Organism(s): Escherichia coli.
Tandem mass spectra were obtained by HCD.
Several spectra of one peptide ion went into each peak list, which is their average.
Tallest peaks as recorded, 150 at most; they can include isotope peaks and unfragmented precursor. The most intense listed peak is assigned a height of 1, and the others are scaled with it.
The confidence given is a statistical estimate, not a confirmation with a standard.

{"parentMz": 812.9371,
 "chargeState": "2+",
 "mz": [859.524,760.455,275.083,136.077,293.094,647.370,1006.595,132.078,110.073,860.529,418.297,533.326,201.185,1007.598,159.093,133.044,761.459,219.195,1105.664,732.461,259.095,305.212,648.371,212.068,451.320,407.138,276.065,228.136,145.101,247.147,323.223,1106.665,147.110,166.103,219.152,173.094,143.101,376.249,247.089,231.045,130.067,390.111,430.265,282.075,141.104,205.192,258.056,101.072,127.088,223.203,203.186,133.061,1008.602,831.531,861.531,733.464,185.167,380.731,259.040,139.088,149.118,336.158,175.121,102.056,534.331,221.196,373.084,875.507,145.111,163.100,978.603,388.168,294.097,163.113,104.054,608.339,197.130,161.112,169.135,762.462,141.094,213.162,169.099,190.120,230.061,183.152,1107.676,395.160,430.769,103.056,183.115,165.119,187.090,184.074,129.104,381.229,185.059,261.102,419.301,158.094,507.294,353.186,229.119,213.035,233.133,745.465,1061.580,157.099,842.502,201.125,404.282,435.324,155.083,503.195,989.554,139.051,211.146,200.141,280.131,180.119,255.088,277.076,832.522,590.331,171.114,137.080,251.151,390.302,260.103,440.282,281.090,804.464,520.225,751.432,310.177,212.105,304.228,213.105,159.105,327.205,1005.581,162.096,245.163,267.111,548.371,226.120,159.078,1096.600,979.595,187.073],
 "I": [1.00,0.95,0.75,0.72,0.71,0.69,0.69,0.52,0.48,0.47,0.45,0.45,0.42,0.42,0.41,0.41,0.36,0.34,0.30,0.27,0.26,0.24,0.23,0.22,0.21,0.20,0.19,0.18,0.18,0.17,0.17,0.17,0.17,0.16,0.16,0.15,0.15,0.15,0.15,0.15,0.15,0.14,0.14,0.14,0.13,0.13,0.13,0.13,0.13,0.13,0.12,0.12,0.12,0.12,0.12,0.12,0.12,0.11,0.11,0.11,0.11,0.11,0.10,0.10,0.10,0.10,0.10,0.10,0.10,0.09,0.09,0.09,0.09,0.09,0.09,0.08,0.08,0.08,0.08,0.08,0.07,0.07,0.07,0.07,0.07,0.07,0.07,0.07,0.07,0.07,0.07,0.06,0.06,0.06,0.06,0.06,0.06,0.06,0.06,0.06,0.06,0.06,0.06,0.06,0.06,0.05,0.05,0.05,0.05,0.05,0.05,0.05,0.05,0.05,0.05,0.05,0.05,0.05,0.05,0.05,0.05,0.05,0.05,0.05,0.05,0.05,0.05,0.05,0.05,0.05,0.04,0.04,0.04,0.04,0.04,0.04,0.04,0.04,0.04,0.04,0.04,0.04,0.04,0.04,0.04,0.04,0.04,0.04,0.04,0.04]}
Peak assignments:
mz,ion
133.044,imm(C(cam))
133.061,y(1)
275.083,y(2)-H2O
276.065,y(2)-NH3
293.094,y(2)
294.097,y(2) isotope
305.212,whole tag
327.205,int(NLV)
388.168,int(INC(+57.02))
390.111,y(3)-NH3
390.302,a(1)
407.138,y(3)
418.297,b(1)
419.301,b(1) isotope
503.195,y(4)-NH3
520.225,y(4)
533.326,b(2)
534.331,b(2) isotope
647.370,b(3)
648.371,b(3) isotope
732.461,a(4)
733.464,a(4) isotope
760.455,b(4)
761.459,b(4) isotope
762.462,b(4) 2nd isotope
831.531,a(5)
832.522,a(5) isotope
842.502,b(5)-NH3
859.524,b(5)
860.529,b(5) isotope
861.531,b(5) 2nd isotope
978.603,a(6)
979.595,a(6) isotope
1006.595,b(6)
1007.598,b(6) isotope
1008.602,b(6) 2nd isotope
1105.664,b(7)
1106.665,b(7) isotope
1107.676,b(7) 2nd isotope
Likeliest peptide: (+304.21)-LDNLVFVINC(+57.02)N
Confidence in the match: firm
Chemical formula: C65[13C]7H117N18[15N]O21S | Monoisotopic mass: 1623.8597 Da | Backbone bonds with an ion: 10 of 10 | From protein: Pyruvate dehydrogenase E1 component (aceE, P0AFG8) | Stretches of unproven order: none